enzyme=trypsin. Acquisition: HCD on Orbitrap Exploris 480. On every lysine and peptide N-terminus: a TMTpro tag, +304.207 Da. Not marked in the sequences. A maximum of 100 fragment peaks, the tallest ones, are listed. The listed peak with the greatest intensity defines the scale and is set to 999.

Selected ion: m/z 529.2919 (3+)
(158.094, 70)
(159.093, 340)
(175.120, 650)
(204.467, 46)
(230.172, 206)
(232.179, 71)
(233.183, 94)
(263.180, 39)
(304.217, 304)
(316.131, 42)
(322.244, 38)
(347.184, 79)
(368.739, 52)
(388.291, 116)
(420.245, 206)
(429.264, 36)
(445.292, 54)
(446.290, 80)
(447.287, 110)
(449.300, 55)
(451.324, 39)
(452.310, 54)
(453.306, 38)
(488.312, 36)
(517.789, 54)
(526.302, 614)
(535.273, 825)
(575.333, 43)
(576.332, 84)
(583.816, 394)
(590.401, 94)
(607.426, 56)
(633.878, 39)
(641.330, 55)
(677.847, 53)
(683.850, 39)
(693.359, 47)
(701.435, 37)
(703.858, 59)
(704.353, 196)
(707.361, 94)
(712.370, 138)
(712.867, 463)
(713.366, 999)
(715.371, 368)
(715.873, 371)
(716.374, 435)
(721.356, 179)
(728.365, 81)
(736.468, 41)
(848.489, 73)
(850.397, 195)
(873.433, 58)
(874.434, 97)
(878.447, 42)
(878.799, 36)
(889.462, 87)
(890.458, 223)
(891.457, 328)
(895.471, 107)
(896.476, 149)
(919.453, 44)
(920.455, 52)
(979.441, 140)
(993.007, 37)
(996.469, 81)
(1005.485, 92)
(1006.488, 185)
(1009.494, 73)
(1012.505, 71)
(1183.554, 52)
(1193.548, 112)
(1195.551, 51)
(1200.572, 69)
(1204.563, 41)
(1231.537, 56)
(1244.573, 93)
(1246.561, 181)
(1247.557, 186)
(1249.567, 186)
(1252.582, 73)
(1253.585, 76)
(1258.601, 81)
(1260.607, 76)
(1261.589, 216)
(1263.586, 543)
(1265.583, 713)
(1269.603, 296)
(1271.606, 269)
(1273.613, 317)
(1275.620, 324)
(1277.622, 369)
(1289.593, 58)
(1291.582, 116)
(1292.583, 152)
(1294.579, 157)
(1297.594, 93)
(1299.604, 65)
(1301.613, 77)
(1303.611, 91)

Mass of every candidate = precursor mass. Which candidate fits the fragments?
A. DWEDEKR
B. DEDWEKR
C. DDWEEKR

C, DDWEEKR.

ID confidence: almost certain, 99%
Fragment matches:
- 175.120: y(1)
- 607.426: y(2)
- 304.217: y(2)^2+
- 736.468: y(3)
- 368.739: y(3)^2+
- 526.302: y(5)^2+
- 583.816: y(6)^2+
- 420.245: b(1)
- 535.273: b(2)
- 721.356: b(3)
- 850.397: b(4)
- 979.441: b(5)
- 158.094: y(1)-17
- 590.401: y(2)-17
- 848.489: y(4)-17
- 517.789: y(5)-17^2+
- 693.359: a(3)
- 159.093: imm W